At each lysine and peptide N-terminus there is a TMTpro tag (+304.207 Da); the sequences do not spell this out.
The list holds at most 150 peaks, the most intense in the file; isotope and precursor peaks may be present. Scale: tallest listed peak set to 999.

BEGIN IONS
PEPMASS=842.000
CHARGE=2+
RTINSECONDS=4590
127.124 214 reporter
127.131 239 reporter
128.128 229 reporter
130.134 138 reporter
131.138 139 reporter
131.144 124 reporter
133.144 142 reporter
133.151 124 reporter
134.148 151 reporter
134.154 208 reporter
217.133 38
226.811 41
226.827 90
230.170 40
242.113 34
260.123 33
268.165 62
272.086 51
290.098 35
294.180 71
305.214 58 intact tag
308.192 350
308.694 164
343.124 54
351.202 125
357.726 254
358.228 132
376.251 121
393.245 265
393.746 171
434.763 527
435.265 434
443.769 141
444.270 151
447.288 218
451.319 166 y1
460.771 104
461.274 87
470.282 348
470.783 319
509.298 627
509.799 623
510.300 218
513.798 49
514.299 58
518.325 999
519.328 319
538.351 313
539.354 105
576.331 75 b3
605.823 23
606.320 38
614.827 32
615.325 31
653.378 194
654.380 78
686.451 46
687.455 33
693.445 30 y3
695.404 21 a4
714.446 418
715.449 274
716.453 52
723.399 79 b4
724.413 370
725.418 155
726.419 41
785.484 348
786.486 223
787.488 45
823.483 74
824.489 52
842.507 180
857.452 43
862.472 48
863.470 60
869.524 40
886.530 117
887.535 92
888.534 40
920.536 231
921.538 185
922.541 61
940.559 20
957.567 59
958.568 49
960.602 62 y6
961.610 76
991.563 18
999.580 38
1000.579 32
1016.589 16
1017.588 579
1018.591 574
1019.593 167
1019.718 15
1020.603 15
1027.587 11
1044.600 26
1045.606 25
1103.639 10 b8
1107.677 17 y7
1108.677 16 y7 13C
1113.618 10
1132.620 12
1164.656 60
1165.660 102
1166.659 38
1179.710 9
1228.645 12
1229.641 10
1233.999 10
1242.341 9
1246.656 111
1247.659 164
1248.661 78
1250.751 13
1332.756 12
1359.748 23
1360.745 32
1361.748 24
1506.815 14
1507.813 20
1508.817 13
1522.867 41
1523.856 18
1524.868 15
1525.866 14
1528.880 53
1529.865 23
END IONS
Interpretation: EAAFPAVLEK
Posterior probability: 85%
Explained intensity: 14% | Protein match: Lipase/acylhydrolase domain protein (Bd0340, Q6MQW3) | Protein's organism: Bdellovibrio bacteriovorus | Measured neutral mass: 1681.985 Da | Residues the ladder does not order: E1-A3, P5-V7
Likely interfering peptide: AAAPVATASSDIFPPVADSK, charge 3, m/z 841.80; its peaks: b2 447.288, b3 518.325, y2 538.351, y3 653.378, b5 714.446, y4 724.413, b6 785.484, y5 823.483, b7 886.530, y6 920.536, b8 957.567, y7 1017.588, b9 1044.600, y8 1164.656, b11 1246.656, b12 1359.748, b13 1506.815

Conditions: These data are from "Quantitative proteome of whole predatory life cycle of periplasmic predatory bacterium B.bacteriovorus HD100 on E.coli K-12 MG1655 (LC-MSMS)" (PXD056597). Sample from Bdellovibrio bacteriovorus HD100. Sample conditions: strain: HD100 and K-12 MG1655; material: cell pellet; genotype: wild type; medium: Ca/HEPES buffer. The proteins underwent trypsin digestion. Measured on Orbitrap Fusion Lumos.